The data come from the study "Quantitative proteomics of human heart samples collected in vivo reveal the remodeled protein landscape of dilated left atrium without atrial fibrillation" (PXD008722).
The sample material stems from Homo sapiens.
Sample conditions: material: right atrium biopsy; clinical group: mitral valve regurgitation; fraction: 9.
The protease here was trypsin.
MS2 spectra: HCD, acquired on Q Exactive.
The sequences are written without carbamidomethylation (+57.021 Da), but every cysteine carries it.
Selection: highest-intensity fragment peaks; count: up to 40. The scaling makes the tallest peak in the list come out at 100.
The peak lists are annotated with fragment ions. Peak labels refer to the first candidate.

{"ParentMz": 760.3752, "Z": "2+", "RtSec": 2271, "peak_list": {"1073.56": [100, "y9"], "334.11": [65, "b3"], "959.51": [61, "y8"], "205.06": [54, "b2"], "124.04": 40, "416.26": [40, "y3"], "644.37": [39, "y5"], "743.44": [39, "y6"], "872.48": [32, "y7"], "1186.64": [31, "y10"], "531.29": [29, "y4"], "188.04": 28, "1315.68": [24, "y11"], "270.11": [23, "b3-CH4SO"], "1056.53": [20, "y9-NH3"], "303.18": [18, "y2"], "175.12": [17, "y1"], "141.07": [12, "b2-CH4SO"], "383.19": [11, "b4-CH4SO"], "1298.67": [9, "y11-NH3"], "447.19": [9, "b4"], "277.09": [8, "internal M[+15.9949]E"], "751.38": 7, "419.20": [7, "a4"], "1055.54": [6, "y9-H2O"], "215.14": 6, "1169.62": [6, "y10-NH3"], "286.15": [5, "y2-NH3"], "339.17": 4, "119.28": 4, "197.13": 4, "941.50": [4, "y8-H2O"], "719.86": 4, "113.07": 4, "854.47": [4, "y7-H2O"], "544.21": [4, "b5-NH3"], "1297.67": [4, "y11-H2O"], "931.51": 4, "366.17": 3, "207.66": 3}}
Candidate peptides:
* GM[+15.9949]ELNSEVLDIQR (0.99)
Calculated mass: 1518.7348 Da | Share of listed intensity explained: 86% | Bonds covered: 11 of 12 | Protein: Nebulette (NEBL, O76041) | Location: 424-436 | Organism: Homo sapiens | Neutral mass: 1518.736 Da